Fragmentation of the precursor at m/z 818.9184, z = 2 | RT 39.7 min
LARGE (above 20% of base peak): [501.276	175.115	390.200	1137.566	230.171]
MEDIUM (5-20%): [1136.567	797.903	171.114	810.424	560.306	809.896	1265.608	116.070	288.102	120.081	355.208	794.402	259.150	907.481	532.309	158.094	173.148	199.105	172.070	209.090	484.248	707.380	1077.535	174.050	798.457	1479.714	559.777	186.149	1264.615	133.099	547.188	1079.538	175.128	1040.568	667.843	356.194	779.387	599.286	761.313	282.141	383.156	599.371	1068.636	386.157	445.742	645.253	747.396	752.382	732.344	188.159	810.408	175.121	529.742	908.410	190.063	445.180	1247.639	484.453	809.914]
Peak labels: {"immonium F": 120.08, "y1-NH3": 158.09, "GL internal": 171.11, "y1": 175.12, "tag ion": 230.17, "y3-H2O": 355.21, "y3-NH3": 356.19, "b1": 390.20, "y4-NH3": 484.25, "y4": 501.28, "a3": 532.31, "b3": 560.31, "y5-NH3": 599.29, "b4": 707.38, "b5": 794.40, "precursor-H2O(2+)": 809.91, "precursor-NH3(2+)": 810.41, "b6": 907.48, "y9": 1077.54, "b8": 1136.57, "b8 13C": 1137.57, "y11": 1247.64, "b9": 1264.62}
First choice: [TMT6plex]-C[Carbamidomethyl]GLFSLNDQPTR (prob. 0.99)
Mods: a TMT 6/10/11-plex tag on the N-terminus and carbamidomethylation on C1 | Error: -1.2 ppm | Bonds covered: 8 of 11 | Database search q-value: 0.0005 | Order not fixed by the main ion series: G2-L3, N7-D8, P10-T11

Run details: Experimental condition: organism: Haematococcus pluvialis; material: extracellular vesicles from culture medium; treatment: high light (350 µmol/m2/s) and sodium acetate (45 mM) stress; extract: exosome protein extraction kit, tryptic peptides; method: TMT labelling, HPLC fractionation, LC-MS/MS. Protein cleavage by trypsin.